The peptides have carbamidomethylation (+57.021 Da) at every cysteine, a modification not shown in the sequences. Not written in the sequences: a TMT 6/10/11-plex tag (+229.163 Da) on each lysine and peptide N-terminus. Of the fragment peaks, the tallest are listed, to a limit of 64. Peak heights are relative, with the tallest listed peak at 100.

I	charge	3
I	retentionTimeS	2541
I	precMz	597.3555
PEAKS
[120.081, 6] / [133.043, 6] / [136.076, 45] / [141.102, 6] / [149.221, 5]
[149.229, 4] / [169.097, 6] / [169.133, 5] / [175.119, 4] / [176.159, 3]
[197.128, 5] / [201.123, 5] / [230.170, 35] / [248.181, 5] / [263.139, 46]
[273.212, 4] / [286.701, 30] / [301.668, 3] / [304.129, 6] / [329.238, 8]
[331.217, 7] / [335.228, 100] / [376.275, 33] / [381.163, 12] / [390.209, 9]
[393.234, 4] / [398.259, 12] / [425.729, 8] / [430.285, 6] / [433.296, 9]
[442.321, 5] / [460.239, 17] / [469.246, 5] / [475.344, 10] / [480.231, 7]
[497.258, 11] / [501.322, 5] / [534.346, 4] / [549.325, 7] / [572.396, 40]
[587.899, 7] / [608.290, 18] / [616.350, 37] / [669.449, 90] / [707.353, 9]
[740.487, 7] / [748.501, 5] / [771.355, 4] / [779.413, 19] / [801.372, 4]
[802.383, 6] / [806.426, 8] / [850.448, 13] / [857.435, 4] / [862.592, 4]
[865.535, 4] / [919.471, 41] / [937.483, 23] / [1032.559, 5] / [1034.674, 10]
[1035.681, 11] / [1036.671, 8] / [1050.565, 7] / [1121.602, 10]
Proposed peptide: TVADYASLAPPVK
Match probability: 0.99
Mods: only the fixed ones | Chemical formula: C77[13C]8H138N16[15N]2O23 | Intensity explained: 65% | Residues whose order the peaks leave open: none
Peak identities: 376.275 = y1, 475.344 = y2, 572.396 = y3, 286.701 = y3^2, 669.449 = y4, 335.228 = y4^2, 740.487 = y5, 331.217 = b1, 430.285 = b2, 501.322 = b3, 616.350 = b4, 779.413 = b5, 850.448 = b6, 937.483 = b7, 1050.565 = b8, 1121.602 = b9, 919.471 = b7-18, 1032.559 = b8-18, 141.102 = int. AP-28, 169.097 = int. AP, 169.133 = int. PV-28, 197.128 = int. PV, 201.123 = int. SL, 136.076 = imm. Y, 230.170 = tag ion

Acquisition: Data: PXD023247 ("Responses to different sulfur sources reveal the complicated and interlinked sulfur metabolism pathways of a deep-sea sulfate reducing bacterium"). The sample is from Oceanidesulfovibrio marinus. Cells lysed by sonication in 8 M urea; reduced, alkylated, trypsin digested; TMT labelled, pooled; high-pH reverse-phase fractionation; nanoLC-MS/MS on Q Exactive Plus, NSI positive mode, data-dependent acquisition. The sample: run type: fraction series; strain: CS1; material: cells. Proteins were digested with trypsin. MS instrument: Q Exactive Plus | fragmentation: HCD.